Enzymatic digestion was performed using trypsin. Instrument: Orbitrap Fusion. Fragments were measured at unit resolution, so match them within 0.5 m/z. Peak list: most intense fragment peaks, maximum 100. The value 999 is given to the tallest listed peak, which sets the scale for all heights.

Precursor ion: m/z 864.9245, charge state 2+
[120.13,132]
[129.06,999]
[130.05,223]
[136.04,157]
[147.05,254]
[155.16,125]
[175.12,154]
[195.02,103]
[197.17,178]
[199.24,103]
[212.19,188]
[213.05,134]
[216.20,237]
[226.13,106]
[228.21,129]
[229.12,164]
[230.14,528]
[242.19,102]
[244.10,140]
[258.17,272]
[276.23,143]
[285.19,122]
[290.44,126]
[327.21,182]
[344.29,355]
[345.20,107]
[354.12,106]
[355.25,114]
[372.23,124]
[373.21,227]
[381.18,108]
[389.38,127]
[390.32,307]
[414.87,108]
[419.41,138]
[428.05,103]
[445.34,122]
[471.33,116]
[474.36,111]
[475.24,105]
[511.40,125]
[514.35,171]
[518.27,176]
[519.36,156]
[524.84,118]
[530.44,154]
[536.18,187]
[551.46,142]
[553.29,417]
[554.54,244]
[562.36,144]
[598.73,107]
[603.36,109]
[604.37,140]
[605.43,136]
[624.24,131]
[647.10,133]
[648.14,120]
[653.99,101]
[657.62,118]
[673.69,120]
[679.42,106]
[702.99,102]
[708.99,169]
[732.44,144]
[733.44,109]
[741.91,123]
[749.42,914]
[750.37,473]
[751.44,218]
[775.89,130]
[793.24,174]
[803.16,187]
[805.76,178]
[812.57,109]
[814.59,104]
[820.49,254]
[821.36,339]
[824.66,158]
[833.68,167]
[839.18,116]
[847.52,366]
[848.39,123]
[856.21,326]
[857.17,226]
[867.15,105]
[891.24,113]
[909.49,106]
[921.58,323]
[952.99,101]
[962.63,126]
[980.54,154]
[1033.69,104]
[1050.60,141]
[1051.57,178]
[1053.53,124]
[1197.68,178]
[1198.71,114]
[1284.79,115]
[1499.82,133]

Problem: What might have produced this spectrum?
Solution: TKNTSFETAPVYNEK
Reliability: 99%

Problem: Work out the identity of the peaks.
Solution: 120.13 [immonium F], 129.06 [y1-H2O], 136.04 [immonium Y], 147.05 [y1], 212.19 [b2-H2O], 230.14 [b2], 258.17 [y2-H2O], 276.23 [y2], 327.21 [b3-NH3], 344.29 [b3], 372.23 [y3-H2O], 373.21 [y3-NH3], 390.32 [y3], 445.34 [b4], 514.35 [b5-H2O], 553.29 [y4], 679.42 [b6], 732.44 [y6-NH3], 749.42 [y6], 750.37 [y6 iso1], 814.59 [y14^2], 820.49 [y7], 856.21 [precursor-H2O^2], 909.49 [b8], 921.58 [y8], 980.54 [b9], 1050.60 [y9], 1197.68 [y10], 1198.71 [y10 iso1], 1284.79 [y11], 1499.82 [y13]

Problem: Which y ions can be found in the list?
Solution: y1, y2, y3, y4, y6, y7, y8, y9, y10, y11, y13 and y14.

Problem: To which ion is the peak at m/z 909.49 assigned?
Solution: The peak at m/z 909.49 is the ion b8, which here means the first 8 residues (TKNTSFET), charge 1+.

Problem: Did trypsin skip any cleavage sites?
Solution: 1 (after K2).